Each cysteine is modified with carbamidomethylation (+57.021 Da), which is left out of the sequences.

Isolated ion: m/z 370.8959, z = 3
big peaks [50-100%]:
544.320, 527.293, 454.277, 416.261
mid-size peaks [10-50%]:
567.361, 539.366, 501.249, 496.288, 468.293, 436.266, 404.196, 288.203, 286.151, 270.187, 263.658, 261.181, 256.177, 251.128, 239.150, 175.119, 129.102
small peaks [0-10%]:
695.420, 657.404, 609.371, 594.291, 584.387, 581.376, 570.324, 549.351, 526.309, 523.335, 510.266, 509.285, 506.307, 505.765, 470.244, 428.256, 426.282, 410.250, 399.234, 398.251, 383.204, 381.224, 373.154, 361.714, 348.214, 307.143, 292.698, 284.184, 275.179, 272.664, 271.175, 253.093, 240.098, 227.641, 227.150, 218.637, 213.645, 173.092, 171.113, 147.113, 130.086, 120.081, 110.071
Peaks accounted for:
m/z 175.12: y1
m/z 288.20: y2
m/z 416.26: y3
m/z 544.32: y4
m/z 272.66: y4++
m/z 657.40: y5
m/z 428.26: y7++
m/z 506.31: y8++
m/z 256.18: b2
m/z 454.28: b4
m/z 227.64: b4++
m/z 567.36: b5
m/z 284.18: b5++
m/z 695.42: b6
m/z 348.21: b6++
m/z 271.18: y2-NH3
m/z 398.25: y3-H2O
m/z 399.23: y3-NH3
m/z 526.31: y4-H2O
m/z 527.29: y4-NH3
m/z 239.15: b2-NH3
m/z 120.08: b2-NH3++
m/z 436.27: b4-H2O
m/z 218.64: b4-H2O++
m/z 549.35: b5-H2O
m/z 275.18: b5-H2O++
m/z 426.28: a4
m/z 539.37: a5
m/z 468.29: internal-RPTL
Putative IDs:
  VRPTLQQLR (confidence 99%)
Mods: none; Calculated mass: 1109.6669 Da; Neutral mass: 1109.666 Da

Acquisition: Experimental condition: run type: standard. Ion dissociation was performed by HCD. Material: synthetic peptides.